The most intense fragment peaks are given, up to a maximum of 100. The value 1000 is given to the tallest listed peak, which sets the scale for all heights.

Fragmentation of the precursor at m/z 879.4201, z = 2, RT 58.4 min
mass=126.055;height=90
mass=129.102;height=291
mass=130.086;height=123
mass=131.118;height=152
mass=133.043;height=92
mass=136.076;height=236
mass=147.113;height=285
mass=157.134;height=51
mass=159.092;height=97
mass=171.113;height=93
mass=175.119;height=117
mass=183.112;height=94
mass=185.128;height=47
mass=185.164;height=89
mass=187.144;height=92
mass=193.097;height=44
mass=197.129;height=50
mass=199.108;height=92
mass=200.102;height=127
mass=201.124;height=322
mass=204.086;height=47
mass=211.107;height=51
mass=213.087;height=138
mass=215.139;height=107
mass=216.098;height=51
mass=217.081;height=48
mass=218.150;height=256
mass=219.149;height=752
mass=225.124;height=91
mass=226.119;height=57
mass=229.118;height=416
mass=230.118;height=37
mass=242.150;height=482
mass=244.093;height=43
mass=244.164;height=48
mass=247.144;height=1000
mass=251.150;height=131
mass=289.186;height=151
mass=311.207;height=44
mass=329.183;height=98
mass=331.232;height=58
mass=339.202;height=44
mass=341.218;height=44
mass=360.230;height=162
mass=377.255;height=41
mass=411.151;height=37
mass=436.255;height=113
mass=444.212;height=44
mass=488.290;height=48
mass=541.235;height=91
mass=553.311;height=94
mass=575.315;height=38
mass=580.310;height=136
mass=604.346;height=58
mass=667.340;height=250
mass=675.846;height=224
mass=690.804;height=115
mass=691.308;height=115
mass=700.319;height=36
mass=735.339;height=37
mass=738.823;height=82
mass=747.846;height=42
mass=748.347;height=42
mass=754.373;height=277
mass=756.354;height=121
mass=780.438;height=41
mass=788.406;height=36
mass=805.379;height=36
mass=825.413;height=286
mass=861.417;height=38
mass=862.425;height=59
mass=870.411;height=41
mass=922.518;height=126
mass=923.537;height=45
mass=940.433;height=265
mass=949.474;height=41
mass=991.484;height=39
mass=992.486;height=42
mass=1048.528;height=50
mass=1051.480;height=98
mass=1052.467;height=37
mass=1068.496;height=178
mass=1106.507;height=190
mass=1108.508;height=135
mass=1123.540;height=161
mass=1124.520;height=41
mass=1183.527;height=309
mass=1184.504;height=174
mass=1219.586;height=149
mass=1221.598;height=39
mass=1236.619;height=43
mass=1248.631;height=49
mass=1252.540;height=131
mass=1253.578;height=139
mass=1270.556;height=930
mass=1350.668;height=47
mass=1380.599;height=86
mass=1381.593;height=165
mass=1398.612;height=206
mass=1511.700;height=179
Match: FVLQSDQDASSGSFAAK, 99%
Modified residues: none
Elemental formula: C76H116N20O28
Share of listed intensity explained: 61%
Bonds covered: 14 of 16
Protein: RNA helicase (GL50803_0014451, E2RTV9)
Measured neutral mass: 1756.826 Da
Residues whose order the peaks leave open: F1-V2, G12-S13
Annotation:
ion	m/z
y1-H2O	129.10
y1-NH3	130.09
y1	147.11
y2-NH3	201.12
int QS	216.10
y2	218.15
a2	219.15
int LQ	242.15
int DQ	244.09
b2	247.14
y3	289.19
int LQS	329.18
int VLQ	341.22
b3	360.23
y4	436.26
int LQSD	444.21
b4	488.29
b5	575.32
y6	580.31
y7	667.34
y14-H2O++	690.80
y14-H2O++ 13C	691.31
y15-NH3++	747.85
y15-NH3++ 13C	748.35
y8	754.37
y15++	756.35
y9	825.41
precursor-H2O++	870.41
y10	940.43
y11-NH3	1051.48
y11	1068.50
y12	1183.53
y13-H2O	1252.54
y13	1270.56
y14-H2O	1380.60
y14-NH3	1381.59
y14	1398.61
y15	1511.70

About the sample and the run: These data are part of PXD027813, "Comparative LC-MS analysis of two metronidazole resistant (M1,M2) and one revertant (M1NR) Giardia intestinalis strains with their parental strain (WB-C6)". Sample from Giardia lamblia ATCC 50803. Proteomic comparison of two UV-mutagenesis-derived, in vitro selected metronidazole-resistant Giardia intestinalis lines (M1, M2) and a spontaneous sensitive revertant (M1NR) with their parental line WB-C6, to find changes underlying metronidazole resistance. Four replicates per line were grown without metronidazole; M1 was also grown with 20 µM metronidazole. Conditions of this sample: material: trophozoite cells; medium: TYI-S-33; strain: WB-C6; genotype: parental, metronidazole sensitive. Digestion enzyme: trypsin. Spectra were acquired by HCD fragmentation; the instrument was Q Exactive Plus.